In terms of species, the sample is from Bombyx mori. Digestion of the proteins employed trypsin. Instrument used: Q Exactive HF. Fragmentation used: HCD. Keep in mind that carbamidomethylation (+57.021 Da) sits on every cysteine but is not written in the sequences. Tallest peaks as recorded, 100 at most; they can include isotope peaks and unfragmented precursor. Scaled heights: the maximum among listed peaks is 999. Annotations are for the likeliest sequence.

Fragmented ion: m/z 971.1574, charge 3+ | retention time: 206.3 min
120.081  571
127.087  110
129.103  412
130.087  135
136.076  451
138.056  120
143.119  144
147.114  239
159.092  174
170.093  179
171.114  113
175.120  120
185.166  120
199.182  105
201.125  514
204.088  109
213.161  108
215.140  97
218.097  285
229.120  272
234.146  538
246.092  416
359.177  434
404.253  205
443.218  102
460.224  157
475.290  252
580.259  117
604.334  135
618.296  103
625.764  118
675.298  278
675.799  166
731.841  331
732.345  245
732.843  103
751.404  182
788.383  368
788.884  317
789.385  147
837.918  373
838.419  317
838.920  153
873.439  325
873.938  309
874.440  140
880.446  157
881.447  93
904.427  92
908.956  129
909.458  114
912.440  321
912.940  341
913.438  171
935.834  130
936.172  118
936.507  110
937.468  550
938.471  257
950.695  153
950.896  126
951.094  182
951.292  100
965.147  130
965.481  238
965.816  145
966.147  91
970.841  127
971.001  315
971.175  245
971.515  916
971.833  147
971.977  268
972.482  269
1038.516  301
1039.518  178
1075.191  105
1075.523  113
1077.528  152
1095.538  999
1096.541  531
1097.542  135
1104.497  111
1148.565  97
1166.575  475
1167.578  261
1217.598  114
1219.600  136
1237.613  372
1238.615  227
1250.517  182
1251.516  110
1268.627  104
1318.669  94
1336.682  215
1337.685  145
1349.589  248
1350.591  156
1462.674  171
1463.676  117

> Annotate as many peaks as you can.
y1 +K at 147.114, y2 +S at 234.146, y4 +GI at 404.253, y5 +A at 475.290, y6 +E at 604.334, y7 +F at 751.404, y8 +E at 880.446, y9 +G at 937.468, y10 +T at 1038.516, y11 +G at 1095.538, y12 +A at 1166.575, y13 +A at 1237.613, y14 +V at 1336.682, b2 +NM at 246.092, b3 +I at 359.177, b4 +T at 460.224, b6 +GT at 618.296, b9 +SQA at 904.427, b12 +DCA at 1250.517, b13 +V at 1349.589, b14 +L at 1462.674, y1-H2O at 129.103, y1-NH3 at 130.087, y11-H2O at 1077.528, y12-H2O at 1148.565, y13-H2O at 1219.600, y14-H2O at 1318.669, y25-H2O++ at 1217.598, y26-NH3++ at 1268.627, a2 at 218.097, prec-H2O+++ at 965.147, internal-AV-CO at 143.119, internal-AV at 171.114, internal-VL-CO at 185.166, internal-IS at 201.125, internal-VL at 213.161, internal-IT at 215.140, imm. F at 120.081, y8 iso1 at 881.447, y9 iso1 at 938.471, prec-H2O+++ iso1 at 965.481, prec-H2O+++ iso2 at 965.816, prec-H2O+++ iso3 at 966.147, y10 iso1 at 1039.518, y11 iso1 at 1096.541, y11 iso2 at 1097.542, y12 iso1 at 1167.578, y13 iso1 at 1238.615, b12 iso1 at 1251.516, y14 iso1 at 1337.685, b13 iso1 at 1350.591, b14 iso1 at 1463.676

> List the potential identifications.
NMITGTSQADCAVLIVAAGTGEFEAGISK (high, 99%)

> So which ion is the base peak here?
m/z 1095.538: y11, the last 11 residues (GTGEFEAGISK), charge 1+.

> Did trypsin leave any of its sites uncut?
None present.

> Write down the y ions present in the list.
y1, y2, y4, y5, y6, y7, y8, y9, y10, y11, y12, y13 and y14.

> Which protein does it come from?
Elongation factor 1-alpha (P29520), residues 101 to 129; number of other genes with the same peptide: 4.